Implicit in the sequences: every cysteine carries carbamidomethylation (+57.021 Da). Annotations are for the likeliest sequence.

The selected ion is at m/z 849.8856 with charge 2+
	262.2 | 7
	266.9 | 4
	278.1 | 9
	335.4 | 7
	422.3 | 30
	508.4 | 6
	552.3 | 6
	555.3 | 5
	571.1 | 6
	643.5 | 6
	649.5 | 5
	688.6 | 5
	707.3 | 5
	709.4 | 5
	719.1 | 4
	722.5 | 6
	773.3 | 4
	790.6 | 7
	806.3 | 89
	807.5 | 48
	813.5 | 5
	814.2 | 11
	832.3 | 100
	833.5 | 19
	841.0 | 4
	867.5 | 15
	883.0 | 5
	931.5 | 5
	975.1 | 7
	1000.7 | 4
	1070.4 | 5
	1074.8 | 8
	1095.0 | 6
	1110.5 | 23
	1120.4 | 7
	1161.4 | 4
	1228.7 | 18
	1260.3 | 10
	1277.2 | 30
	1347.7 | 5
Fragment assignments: 335.4 is y3 +PGR[Label:13C(6)], 422.3 is y4 +S, 707.3 is y6 +WV, 867.5 is y7 +C, 1110.5 is y9 +NE, 262.2 is b2 +TC, 832.3 is b7, 814.2 is b7-H2O, 1161.4 is b9-NH3, 1347.7 is b11-NH3, 841.0 is parent-H2O²⁺, 833.5 is b7 isotope
Assignment: TCIDVNECWVSPGR[Label:13C(6)]
Confidence: fairly confident, 85%
Modified residues: a heavy SILAC label on R14
Monoisotopic mass: 1697.7597 Da
Protein: Fibulin-2 (Fbln2, P37889)
Observed mass: 1697.757 Da

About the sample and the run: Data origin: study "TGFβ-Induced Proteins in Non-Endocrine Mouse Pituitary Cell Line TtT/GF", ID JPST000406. The sample was sourced from Mus musculus. Experimental condition: strain: TtT/GF; material: cultured cells; silac mix: vehicle (light) and TGFβ (heavy); fraction: fraction 4. The peptides result from digestion with trypsin. Source instrument: LTQ Orbitrap. Fragment masses are of low resolution, good to about 0.5 m/z.